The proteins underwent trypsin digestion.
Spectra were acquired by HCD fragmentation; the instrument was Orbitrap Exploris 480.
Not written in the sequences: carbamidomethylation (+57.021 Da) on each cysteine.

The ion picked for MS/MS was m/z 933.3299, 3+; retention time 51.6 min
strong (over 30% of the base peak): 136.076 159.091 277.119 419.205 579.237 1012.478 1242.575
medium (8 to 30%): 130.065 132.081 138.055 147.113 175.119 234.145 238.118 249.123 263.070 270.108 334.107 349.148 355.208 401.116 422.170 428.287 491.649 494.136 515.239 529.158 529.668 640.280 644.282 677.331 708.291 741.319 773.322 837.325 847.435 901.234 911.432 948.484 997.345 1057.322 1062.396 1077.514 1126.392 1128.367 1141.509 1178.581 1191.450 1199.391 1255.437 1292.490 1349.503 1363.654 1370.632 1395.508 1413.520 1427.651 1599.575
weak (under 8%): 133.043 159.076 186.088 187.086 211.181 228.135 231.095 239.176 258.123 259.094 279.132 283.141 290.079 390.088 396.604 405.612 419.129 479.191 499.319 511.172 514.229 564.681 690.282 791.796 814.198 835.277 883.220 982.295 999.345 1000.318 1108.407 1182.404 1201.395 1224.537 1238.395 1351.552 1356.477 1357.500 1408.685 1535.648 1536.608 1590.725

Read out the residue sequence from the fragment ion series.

The uncharged mass of the precursor at m/z 933.3299 (3+) is 2796.968 Da.

y series | from C-terminus | start H2O + H+ (19.018):
y1 175.119: +156.101 = R
y3 419.205: +244.086 = a gap, perhaps D + E, or M(+15.99) + P
y4 579.237: +160.032 = C(+57.02)
y5 708.291: +129.054 = E
y6 837.325: +129.034 = E
y7 997.345: +160.020 = C(+57.02)
y8 1126.392: +129.047 = E
y9 1255.437: +129.045 = E
y10 1356.477: +101.040 = T
y12 1599.575: +243.098 = a gap, perhaps D + Q, or E + N, or G + W
Last y -> MH+ (whole peptide): 1198.40 = unidentified residues

The b ladder begins at 1.007 (a proton) and is read from the N-terminus:
b2 263.070: +262.063 = a gap, perhaps D + M(+15.99), or M + M
b3 334.107: +71.037 = A
b4 494.136: +160.029 = C(+57.02)
b6 814.198: +320.062 = a mass that would fit C(+57.02) + C(+57.02)
b7 901.234: +87.036 = S
b8 1000.318: +99.084 = V
b9 1057.322: +57.004 = G
b10 1128.367: +71.045 = A
b11 1199.391: +71.024 = A

Putting the steps together: {262.063}AC{320.062}SVGAA{243.098}TEECEEC{244.086}R. This is not a full sequence.

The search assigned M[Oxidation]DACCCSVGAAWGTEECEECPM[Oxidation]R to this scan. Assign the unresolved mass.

M[Oxidation]D weighs 262.062, for the gap of 262.063.
C[Carbamidomethyl]C[Carbamidomethyl] weighs 320.061, for the gap of 320.062.
WG weighs 243.101, for the gap of 243.098.
PM[Oxidation] weighs 244.088, for the gap of 244.086.
Whole peptide: calculated 2796.968 Da, measured 2796.968.

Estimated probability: 99%
Interpreted peaks: 133.043 (imm. C(cam)), 159.091 (imm. W), 175.119 (y1), 228.135 (int(VGA)), 263.070 (b2), 270.108 (b3-CH4SO), 334.107 (b3), 355.208 (y3-CH4SO), 419.205 (y3), 494.136 (b4), 515.239 (y4-CH4SO), 579.237 (y4), 644.282 (y5-CH4SO), 690.282 (y5-H2O), 708.291 (y5), 773.322 (y6-CH4SO), 791.796 (y12-NH3++), 814.198 (b6), 837.325 (y6), 883.220 (b7-H2O), 901.234 (b7), 982.295 (b8-H2O), 997.345 (y7), 1000.318 (b8), 1057.322 (b9), 1062.396 (y8-CH4SO), 1108.407 (y8-H2O), 1126.392 (y8), 1128.367 (b10), 1199.391 (b11), 1238.395 (y9-NH3), 1255.437 (y9), 1292.490 (y10-CH4SO), 1349.503 (y11-CH4SO), 1356.477 (y10), 1395.508 (y11-H2O), 1413.520 (y11), 1599.575 (y12)
Likely also present: EFYGQTETGLTCM[Oxidation]VSK [z=2] - 147.113 (y1), 234.145 (y2), 277.119 (b2), 640.280 (y5), 911.432 (y8), 1012.478 (y9), 1242.575 (y11), 1370.632 (y12), 1427.651 (y13)